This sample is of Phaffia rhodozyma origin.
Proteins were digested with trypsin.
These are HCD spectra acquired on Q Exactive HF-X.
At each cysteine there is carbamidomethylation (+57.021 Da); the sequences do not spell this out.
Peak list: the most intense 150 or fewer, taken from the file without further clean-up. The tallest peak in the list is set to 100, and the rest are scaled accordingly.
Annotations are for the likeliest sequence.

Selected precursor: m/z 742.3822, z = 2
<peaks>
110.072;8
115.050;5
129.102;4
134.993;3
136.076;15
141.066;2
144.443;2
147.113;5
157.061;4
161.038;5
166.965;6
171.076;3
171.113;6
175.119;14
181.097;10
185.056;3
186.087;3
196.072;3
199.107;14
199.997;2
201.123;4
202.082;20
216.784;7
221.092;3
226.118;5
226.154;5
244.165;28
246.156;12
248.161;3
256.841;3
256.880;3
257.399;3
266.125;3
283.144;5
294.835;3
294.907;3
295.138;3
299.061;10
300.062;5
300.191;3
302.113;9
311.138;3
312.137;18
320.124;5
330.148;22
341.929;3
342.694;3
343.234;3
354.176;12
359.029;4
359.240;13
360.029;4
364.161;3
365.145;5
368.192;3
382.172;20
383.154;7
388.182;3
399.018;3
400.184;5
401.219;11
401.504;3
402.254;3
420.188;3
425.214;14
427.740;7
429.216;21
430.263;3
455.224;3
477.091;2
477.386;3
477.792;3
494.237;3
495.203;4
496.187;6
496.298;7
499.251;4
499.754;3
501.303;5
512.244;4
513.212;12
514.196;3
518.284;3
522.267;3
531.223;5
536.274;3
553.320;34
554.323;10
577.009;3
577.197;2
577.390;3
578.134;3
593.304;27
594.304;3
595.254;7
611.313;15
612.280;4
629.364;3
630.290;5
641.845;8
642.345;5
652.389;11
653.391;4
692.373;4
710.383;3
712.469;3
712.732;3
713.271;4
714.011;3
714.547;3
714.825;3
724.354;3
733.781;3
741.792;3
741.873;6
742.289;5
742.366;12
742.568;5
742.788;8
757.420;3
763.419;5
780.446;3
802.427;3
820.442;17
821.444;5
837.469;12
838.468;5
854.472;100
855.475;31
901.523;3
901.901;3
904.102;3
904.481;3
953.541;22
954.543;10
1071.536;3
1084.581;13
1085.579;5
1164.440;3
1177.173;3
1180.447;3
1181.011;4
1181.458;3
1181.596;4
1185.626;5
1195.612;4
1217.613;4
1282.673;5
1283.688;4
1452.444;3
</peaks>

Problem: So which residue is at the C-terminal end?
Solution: It is lysine (K).

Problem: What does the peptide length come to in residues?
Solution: It contains 14 residues.

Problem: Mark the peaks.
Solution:
147.11,y1 +K
244.17,y2 +P
343.23,y3 +V
430.26,y4 +S
501.30,y5 +A
629.36,y6 +Q
757.42,y7 +Q
854.47,y8 +P
427.74,y8^2
953.54,y9 +V
1084.58,y10 +M
1185.63,y11 +T
1282.67,y12 +P
641.85,y12^2
202.08,b2 +SN
400.18,b4 +PT
531.22,b5 +M
630.29,b6 +V
129.10,y1-H2O
226.15,y2-H2O
185.06,b2-NH3
382.17,b4-H2O
383.15,b4-NH3
513.21,b5-H2O
514.20,b5-NH3
612.28,b6-H2O
312.14,internal-PTM-H2O
330.15,internal-PTM
354.18,internal-PQQ
425.21,internal-PQQA
429.22,internal-PTMV
512.24,internal-PQQAS
611.31,internal-PQQASV
642.35,y12^2 iso1
855.48,y8 iso1
954.54,y9 iso1
1085.58,y10 iso1
1283.69,y12 iso1

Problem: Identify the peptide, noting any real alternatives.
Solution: SNPTMVPQQASVPK, probability 99%

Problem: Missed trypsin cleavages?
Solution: No, none.

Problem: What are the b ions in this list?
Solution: b2, b4, b5 and b6.

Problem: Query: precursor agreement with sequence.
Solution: A theoretical m/z of 742.3823 puts the error at -0.1 ppm.